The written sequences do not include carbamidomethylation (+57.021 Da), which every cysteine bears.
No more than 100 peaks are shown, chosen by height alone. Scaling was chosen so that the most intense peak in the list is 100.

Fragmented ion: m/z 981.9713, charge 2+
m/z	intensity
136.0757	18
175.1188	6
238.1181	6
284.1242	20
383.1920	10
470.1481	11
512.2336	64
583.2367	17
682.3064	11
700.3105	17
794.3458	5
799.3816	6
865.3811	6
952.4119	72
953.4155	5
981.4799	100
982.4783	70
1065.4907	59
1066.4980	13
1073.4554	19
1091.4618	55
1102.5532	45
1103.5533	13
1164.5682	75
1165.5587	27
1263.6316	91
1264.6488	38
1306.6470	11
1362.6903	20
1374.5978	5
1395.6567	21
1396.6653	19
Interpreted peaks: 175.12 is y1 +R; 794.35 is y7; 865.38 is y8 +A; 952.41 is y9 +S; 1065.49 is y10 +L; 1164.57 is y11 +V; 1263.63 is y12 +V; 1362.69 is y13 +V; 700.31 is b7; 799.38 is b8 +V; 470.15 is b5-H2O; 583.24 is b6-H2O; 682.31 is b7-H2O; 953.42 is y9 iso1; 1066.50 is y10 iso1
Peptide: EAGDDLVVVLSAMSGETNR - highly likely
Calculated mass: 1961.9364 Da; Precursor mass error: -4.3 ppm; Intensity explained: 43%; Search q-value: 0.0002; Taxon: Pseudomonas putida; Order not fixed by the main ion series: E1-L6, M13-N18

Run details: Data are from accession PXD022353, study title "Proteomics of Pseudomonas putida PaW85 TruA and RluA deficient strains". The specimen is from Pseudomonas putida KT2440. Sample details: strain: PaW85 (KT2440 isogenic); material: whole cells; genotype: wild type; medium: M9 glucose + casamino acids; time: mid-log phase. The peptides come from proteins digested with trypsin. MS/MS acquired on LTQ Orbitrap XL.